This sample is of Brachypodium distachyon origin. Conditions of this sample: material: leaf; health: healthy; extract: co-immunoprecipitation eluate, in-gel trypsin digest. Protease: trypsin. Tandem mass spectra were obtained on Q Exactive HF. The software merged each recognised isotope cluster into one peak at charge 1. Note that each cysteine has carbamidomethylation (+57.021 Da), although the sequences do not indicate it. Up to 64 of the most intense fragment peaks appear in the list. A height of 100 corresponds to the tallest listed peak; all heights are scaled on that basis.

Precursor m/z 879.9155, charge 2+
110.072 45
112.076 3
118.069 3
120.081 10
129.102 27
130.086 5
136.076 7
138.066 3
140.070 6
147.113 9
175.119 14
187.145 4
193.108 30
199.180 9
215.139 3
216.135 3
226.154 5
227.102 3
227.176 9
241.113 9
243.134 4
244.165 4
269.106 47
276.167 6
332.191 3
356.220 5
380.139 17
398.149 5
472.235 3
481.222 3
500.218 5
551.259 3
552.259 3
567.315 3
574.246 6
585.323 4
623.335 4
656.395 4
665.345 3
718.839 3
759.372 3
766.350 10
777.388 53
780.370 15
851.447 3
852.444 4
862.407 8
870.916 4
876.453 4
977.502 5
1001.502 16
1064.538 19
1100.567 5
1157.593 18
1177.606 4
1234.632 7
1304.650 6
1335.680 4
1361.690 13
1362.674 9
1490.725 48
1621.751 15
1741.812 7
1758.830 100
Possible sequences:
1. HMEGFGVNTYTFVTR (very high, 99%)
Theoretical neutral mass: 1757.8195 Da | Precursor error: -1.8 ppm | Backbone bonds with an ion: 9 of 14 | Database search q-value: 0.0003 | Species: Brachypodium distachyon | Order not fixed by the main ion series: N8-V13
Interpreted peaks: 110.072 (immonium H); 120.081 (immonium F); 136.076 (immonium Y); 175.119 (y1); 241.113 (a2); 269.106 (b2); 276.167 (y2); 380.139 (b3-H2O); 398.149 (b3); 870.916 (prec-H2O^2); 1001.502 (y8); 1100.567 (y9); 1157.593 (y10); 1304.650 (y11); 1361.690 (y12); 1490.725 (y13); 1621.751 (y14); 1758.830 (prec)